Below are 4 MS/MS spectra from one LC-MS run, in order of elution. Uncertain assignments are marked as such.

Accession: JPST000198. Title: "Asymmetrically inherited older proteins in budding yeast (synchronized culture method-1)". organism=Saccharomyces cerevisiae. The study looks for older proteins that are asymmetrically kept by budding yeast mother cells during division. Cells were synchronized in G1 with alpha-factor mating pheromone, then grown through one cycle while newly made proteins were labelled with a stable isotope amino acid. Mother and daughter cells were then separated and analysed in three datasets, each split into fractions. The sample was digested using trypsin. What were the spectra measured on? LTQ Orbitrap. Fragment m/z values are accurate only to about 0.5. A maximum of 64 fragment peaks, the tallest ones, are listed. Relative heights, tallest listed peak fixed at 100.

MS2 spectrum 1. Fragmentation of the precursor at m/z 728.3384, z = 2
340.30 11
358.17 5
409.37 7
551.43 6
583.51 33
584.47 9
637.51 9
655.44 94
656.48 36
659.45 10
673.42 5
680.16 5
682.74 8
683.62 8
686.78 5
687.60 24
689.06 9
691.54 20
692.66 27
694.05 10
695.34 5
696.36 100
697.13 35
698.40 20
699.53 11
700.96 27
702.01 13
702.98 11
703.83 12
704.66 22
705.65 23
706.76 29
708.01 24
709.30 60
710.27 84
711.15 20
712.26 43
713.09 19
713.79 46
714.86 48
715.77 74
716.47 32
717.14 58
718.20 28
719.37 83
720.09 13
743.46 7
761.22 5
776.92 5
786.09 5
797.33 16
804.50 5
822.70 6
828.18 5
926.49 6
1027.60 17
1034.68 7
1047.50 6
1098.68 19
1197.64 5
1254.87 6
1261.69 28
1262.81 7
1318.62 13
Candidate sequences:
1) HGYATEVM[Oxidation]AASFR (90%)
Peak assignments:
340.30,b3-H2O
358.17,b3
409.37,y3
551.43,y5
659.45,b6
698.40,y6
699.53,y6 13C
719.37,p-H2O^2
797.33,y7
926.49,y8
1027.60,y9
1047.50,b10
1098.68,y10
1261.69,y11
1262.81,y11 13C
1318.62,y12

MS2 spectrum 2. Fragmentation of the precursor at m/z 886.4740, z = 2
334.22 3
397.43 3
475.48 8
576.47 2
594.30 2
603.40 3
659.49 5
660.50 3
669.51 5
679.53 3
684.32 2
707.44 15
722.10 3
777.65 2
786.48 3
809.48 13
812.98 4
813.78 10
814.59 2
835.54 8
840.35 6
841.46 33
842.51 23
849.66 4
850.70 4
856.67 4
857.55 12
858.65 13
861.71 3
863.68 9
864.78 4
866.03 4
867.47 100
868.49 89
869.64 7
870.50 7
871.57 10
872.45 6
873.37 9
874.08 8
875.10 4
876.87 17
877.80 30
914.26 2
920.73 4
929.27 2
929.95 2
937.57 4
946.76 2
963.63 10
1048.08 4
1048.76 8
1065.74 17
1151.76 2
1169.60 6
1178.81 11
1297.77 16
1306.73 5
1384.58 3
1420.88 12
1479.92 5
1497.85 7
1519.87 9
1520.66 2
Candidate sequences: no confident match

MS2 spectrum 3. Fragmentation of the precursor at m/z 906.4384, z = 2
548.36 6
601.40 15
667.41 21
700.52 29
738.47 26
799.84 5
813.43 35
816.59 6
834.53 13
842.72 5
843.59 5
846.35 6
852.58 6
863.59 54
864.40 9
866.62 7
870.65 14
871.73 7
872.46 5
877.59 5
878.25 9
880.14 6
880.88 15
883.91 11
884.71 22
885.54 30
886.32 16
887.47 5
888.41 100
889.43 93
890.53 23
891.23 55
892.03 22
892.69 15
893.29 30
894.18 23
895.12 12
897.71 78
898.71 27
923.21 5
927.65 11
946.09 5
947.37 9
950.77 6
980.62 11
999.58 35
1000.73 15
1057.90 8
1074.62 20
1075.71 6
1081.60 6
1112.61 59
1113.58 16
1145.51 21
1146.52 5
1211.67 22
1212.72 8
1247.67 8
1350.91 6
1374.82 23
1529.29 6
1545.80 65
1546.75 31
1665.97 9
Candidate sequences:
1) HEGNYVLNFATQQYK (99%)
Peak assignments:
548.36,y4-H2O
601.40,b5
667.41,y5
700.52,b6
738.47,y6
813.43,b7
885.54,y7
897.71,p-H2O^2
927.65,b8
999.58,y8
1000.73,y8 13C
1074.62,b9
1075.71,b9 13C
1112.61,y9
1113.58,y9 13C
1145.51,b10
1146.52,b10 13C
1211.67,y10
1212.72,y10 13C
1374.82,y11
1545.80,y13
1546.75,y13 13C
1665.97,b14

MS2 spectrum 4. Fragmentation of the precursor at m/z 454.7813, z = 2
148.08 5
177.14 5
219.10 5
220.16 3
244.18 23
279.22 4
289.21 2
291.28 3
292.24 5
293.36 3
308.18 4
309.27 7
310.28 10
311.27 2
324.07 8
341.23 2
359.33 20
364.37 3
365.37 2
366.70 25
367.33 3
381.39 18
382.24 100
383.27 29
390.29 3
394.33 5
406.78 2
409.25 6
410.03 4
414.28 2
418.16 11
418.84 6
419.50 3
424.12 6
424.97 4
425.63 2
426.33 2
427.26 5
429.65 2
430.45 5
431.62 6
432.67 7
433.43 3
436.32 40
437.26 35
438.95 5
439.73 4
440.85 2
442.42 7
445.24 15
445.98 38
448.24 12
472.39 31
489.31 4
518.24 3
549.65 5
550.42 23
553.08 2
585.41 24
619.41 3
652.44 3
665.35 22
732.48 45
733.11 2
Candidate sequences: unassigned